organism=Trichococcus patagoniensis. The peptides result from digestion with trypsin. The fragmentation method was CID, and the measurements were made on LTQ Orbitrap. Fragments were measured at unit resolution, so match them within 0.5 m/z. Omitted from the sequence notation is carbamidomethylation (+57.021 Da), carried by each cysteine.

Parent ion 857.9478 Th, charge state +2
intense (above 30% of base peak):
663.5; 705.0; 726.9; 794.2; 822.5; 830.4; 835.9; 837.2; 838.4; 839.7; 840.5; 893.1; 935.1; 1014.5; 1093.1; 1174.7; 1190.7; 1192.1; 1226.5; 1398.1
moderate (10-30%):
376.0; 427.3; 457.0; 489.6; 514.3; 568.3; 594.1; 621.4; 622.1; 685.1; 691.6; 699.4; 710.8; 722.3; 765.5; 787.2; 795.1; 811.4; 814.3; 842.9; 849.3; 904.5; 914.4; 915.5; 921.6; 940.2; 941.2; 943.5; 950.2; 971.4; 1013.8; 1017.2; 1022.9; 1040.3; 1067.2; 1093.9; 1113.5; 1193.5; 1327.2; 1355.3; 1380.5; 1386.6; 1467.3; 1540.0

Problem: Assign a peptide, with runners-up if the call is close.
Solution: DFLM[+15.9949]VGDVGYLTAGIK
Probability correct: 99%

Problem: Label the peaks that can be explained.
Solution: 765.5 = y7; 822.5 = y8; 921.6 = y9; 1093.1 = y11; 726.9 = y14++; 376.0 = b3; 622.1 = b5; 794.2 = b7; 893.1 = b8; 950.2 = b9; 1113.5 = b10; 1226.5 = b11; 1380.5 = b13-H2O; 594.1 = a5; 795.1 = b7 13C

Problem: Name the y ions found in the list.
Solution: y7, y8, y9, y11 and y14.

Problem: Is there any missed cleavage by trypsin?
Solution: The peptide contains none.

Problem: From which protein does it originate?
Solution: Elongation factor 4 (lepA, A0A2T5ILN8), residues 257 to 272.